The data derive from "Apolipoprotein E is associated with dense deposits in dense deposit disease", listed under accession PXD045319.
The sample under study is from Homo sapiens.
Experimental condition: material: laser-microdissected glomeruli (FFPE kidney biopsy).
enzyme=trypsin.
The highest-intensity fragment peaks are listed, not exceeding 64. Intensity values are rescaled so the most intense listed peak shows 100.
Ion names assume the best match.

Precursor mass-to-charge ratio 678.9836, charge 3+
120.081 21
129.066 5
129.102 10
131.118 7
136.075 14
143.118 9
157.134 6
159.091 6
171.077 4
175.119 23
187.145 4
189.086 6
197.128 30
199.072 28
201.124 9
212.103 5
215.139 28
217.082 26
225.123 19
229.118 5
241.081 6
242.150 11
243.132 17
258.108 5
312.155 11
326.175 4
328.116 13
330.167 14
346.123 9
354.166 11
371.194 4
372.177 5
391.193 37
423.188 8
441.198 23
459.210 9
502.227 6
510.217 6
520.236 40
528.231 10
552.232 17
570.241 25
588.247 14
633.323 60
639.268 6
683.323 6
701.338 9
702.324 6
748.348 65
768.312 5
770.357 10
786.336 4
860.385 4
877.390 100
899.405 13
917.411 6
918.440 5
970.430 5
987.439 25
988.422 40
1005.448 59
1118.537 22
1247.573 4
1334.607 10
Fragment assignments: y1+ at 175.119; y3+ at 391.193; y4+ at 520.236; y5+ at 633.323; y6+ at 748.348; y7+ at 877.390; y8+ at 1005.448; y9+ at 1118.537; y10+ at 1247.573; y11+ at 1334.607; b2+ at 243.132; b3+ at 372.177; b4+ at 459.210; b5+ at 588.247; b6+ at 701.338; b8+ at 917.411; y4-H2O+ at 502.227; y8-H2O+ at 987.439; y8-NH3+ at 988.422; b2-H2O+ at 225.123; b3-H2O+ at 354.166; b4-H2O+ at 441.198; b5-H2O+ at 570.241; b6-H2O+ at 683.323; b7-H2O+ at 770.357; b8-H2O+ at 899.405; a2+ at 215.139; int. ES-CO at 189.086; int. ES-H2O at 199.072; int. IS at 201.124; int. ES at 217.082; int. DL at 229.118; int. LQ at 242.150; int. QE at 258.108; int. LES-H2O at 312.155; int. ESQ[+0.9840]-H2O at 328.116; int. LES at 330.167; int. ESQ[+0.9840] at 346.123; int. ELQ at 371.194
Potential peptides: {"ELESQ[+0.9840]ISELQEDLESER": "99%"}
Mods: deamidation on Q5
Formula: C83H135N21O38
Monoisotopic mass: 2033.9277 Da
Precursor error: +0.6 ppm
Intensity explained: 80%
Bond coverage: 14 of 16
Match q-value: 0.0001
Protein's organism: Homo sapiens
Measured neutral mass: 2033.929 Da
Residues the ladder does not order: E1-L2, S15-E16